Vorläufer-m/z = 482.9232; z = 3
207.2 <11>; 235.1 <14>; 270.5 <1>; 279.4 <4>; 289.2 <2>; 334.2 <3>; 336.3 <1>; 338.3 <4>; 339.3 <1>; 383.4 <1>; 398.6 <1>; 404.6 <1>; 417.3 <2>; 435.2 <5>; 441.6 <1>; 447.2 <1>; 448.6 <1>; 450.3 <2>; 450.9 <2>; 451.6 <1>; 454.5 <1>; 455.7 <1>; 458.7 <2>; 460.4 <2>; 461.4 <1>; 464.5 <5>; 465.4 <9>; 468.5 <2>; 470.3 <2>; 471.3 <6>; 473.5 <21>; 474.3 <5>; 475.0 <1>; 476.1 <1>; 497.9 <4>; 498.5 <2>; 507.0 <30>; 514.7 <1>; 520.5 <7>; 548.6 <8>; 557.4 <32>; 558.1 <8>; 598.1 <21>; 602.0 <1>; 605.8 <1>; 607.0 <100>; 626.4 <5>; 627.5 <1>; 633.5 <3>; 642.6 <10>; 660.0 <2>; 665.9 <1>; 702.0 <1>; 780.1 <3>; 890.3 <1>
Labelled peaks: 460.4 [y4], 279.4 [y5^2+], 507.0 [y10^2+], 607.0 [y12^2+], 642.6 [y13^2+], 235.1 [b2], 334.2 [b3], 435.2 [b4], 497.9 [y10-H2O^2+], 598.1 [y12-H2O^2+], 633.5 [y13-H2O^2+], 207.2 [a2], 557.4 [y5 or y11^2+]
Match: YAVTPGGEDPKKGK
Reliability: secure, 99%
Modified residues: none | Precursor mass error: -2.5 ppm | Backbone bonds with an ion: 6 of 13 | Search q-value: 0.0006 | Order not fixed by the main ion series: P5-D9, K11-K14

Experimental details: Species of origin: Magallana gigas. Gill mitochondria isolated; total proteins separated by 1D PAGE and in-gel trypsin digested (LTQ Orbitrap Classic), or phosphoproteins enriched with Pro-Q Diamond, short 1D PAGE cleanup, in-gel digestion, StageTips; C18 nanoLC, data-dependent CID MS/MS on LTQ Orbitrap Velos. Conditions of this sample: material: gill mitochondria. Cleaved with trypsin. Peptide fragmentation: CID. MS2 resolution: low (0.5 m/z tolerance).